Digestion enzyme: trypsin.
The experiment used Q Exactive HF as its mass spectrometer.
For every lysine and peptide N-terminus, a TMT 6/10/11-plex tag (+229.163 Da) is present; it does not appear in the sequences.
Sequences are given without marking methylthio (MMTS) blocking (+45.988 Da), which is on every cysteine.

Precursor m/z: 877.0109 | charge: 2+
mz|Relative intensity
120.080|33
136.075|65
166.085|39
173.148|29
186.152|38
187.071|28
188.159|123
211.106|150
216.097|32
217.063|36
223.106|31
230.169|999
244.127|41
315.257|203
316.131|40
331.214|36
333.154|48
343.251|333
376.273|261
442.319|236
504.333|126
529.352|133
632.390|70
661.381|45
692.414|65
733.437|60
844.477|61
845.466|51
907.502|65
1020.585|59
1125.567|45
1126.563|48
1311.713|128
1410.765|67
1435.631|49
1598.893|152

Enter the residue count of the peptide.
Length: 12 residues.

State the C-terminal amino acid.
Lysine, i.e. K.

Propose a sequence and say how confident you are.
LVSYTNLTQGAK (prob. 99%)

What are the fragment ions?
136.075 = immonium Y; 216.097 = internal-TN; 230.169 = tag ion; 315.257 = a1; 343.251 = b1; 376.273 = y1; 442.319 = b2; 504.333 = y3; 529.352 = b3; 632.390 = y4; 692.414 = b4; 733.437 = y5; 907.502 = b6; 1020.585 = b7; 1311.713 = y10; 1410.765 = y11

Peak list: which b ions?
b1, b2, b3, b4, b6 and b7.

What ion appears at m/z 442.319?
What appears at m/z 442.319 is b2, namely the first 2 residues (LV), charge 1+.